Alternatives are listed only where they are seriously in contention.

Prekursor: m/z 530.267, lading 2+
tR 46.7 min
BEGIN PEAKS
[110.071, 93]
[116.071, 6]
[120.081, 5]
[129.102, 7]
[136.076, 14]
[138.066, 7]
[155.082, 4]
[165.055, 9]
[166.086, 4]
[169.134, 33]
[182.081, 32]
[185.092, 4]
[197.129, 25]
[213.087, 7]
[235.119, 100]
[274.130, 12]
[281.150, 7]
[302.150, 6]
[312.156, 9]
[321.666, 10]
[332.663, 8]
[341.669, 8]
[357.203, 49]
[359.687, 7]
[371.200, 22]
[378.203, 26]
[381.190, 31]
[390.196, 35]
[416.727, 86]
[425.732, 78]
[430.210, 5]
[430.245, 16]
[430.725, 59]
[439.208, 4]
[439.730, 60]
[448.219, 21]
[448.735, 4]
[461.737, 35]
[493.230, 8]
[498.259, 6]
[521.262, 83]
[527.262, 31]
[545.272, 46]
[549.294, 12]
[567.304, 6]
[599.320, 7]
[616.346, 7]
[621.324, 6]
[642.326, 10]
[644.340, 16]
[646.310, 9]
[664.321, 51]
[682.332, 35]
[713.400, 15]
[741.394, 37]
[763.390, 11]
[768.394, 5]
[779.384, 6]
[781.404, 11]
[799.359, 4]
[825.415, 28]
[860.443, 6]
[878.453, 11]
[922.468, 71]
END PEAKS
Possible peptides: {"HPGFKDPVY": "99%"}
Modified residues: none; Calculated monoisotopic mass: 1058.5185 Da; Share of listed intensity explained: 70%; Protein match: Phenylalanine-4-hydroxylase (PAH, P00439); Protein's organism: Homo sapiens; Measured neutral mass: 1058.519 Da
Ion assignments: 235.119 b2, 110.071 immonium H, 521.262 parent-H2O^2+, 922.468 y8, 439.730 b8^2+, 430.725 b8-H2O^2+, 664.321 b6-H2O, 545.272 internal-PGFKD, 682.332 b6, 390.196 b7^2+, 461.737 y8^2+, 169.134 internal-PV-CO, 182.081 y1, 381.190 b7-H2O^2+, 825.415 y7, 378.203 y3, 197.129 internal-PV, 448.219 internal-GFKD, 430.245 internal-PGFK, 136.076 immonium Y, 274.130 b3-H2O, 549.294 b5-H2O, 878.453 b8, 642.326 internal-PGFKDP, 312.156 internal-DPV, 332.663 b6-H2O^2+, 341.669 b6^2+, 493.230 y4, 281.150 y2, 213.087 internal-DP, 779.384 b7, 302.150 internal-PGF, 567.304 b5, 860.443 b8-H2O, 621.324 y5, 768.394 y6, 120.081 immonium F, 185.092 internal-DP-CO, 439.208 b4, 155.082 internal-PG

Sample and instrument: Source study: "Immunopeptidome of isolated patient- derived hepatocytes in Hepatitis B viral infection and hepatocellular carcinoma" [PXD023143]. The material is from Homo sapiens. Recorded for this sample: extract: HLA-I bound peptides (immunoprecipitation). Proteolytic digestion was not part of the sample preparation. Measured on Orbitrap Fusion Lumos (HCD).